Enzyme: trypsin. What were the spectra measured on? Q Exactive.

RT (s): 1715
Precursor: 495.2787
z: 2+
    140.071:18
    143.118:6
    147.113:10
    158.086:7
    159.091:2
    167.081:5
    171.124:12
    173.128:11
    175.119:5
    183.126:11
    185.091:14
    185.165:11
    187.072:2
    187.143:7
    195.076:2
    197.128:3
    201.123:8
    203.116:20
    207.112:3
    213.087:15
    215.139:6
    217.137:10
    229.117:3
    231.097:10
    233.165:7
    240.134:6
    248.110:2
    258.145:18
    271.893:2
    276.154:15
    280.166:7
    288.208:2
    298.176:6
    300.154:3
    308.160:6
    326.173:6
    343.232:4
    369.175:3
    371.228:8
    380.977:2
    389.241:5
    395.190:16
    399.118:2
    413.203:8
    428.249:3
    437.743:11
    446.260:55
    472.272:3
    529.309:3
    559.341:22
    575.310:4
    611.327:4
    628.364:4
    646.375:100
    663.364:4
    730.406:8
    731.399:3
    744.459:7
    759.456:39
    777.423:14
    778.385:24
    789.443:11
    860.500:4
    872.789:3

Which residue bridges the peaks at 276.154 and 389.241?
The distance between the peaks is 113.087, which fits the residue mass of leucine or isoleucine (L/I), 113.084.

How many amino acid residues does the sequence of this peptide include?
9 residues.

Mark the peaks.
147.113 y1, 173.128 IS-CO internal, 187.143 TI-CO internal, 197.128 TI-H2O internal, 201.123 IS internal, 213.087 b2-H2O, 215.139 TI internal, 231.097 b2, 258.145 y2-H2O, 276.154 y2, 300.154 GLE internal, 326.173 b3-H2O, 371.228 y3-H2O, 389.241 y3, 413.203 b4-H2O, 428.249 y4-H2O, 446.260 y4, 559.341 y5, 628.364 y6-H2O, 646.375 y6, 759.456 y7, 860.500 y8

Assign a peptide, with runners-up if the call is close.
ETISLGLEK (prob. 0.99)

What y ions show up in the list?
y1, y2, y3, y4, y5, y6, y7 and y8.

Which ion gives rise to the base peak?
m/z 646.375 corresponds to y6, i.e. the last 6 residues (SLGLEK), charge 1+.

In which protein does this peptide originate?
Eukaryotic translation initiation factor isoform 4G-2 (EIF(ISO)4G2, O82233), residues 622 to 630 (other genes whose proteins hold it: 2).

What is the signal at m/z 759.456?
m/z 759.456 is assigned as y7, that is, the last 7 residues (ISLGLEK), charge 1+.